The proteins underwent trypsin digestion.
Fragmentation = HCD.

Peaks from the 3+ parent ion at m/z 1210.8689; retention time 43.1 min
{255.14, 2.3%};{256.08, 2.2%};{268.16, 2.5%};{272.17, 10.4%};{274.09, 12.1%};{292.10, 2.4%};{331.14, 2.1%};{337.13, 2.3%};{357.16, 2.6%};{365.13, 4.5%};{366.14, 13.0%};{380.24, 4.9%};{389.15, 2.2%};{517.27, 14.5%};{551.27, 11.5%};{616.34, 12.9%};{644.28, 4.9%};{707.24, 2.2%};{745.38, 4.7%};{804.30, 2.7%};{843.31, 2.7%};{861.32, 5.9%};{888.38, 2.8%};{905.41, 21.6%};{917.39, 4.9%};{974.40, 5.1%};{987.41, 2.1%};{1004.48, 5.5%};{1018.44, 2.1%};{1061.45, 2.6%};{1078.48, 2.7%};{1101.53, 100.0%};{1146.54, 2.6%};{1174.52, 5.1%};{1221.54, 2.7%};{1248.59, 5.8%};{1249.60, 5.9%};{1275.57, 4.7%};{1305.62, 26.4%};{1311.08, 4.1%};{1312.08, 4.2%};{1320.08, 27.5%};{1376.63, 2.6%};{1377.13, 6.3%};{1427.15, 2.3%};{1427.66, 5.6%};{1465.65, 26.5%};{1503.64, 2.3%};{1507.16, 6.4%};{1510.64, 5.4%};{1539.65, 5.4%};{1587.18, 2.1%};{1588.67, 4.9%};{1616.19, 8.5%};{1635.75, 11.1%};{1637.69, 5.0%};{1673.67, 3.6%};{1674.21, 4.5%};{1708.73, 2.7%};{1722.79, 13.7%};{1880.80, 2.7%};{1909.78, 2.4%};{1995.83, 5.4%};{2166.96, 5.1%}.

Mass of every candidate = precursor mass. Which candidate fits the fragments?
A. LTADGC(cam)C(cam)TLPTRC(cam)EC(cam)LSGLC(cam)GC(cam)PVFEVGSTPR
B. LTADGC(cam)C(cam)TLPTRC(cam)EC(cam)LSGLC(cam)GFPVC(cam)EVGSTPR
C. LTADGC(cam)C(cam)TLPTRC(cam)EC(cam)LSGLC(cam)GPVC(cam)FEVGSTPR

Choice B (LTADGC(cam)C(cam)TLPTRC(cam)EC(cam)LSGLC(cam)GFPVC(cam)EVGSTPR). Matching the b and y ions to the spectrum gives 16 for A, 20 for B and 16 for C.

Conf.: 99%
Assigned peaks: y2 272.17 | y5 517.27 | y6 616.34 | y7 745.38 | y8 905.41 | y9 1004.48 | y10 1101.53 | y10(2+) 551.27 | y11 1248.59 | y12 1305.62 | y13 1465.65 | y15 1635.75 | y16 1722.79 | y23(2+) 1320.08 | y24(2+) 1376.63 | y25(2+) 1427.15 | y26(2+) 1507.16 | y27(2+) 1587.18 | y30(2+) 1708.73 | b17 1995.83 | y2-17 255.14 | y8-17 888.38 | y23-18(2+) 1311.08 | b3-18 268.16 | b8-18 861.32 | b9-18 974.40 | int. GLC(cam) 331.14 | int. PVC(cam) 357.16 | int. C(cam)GF 365.13 | int. VC(cam)E 389.15 | int. PTRC(cam)E 644.28 | int. PTRC(cam)EC(cam) 804.30 | y11 M+1 1249.60 | y24(2+) M+1 1377.13 | y25(2+) M+1 1427.66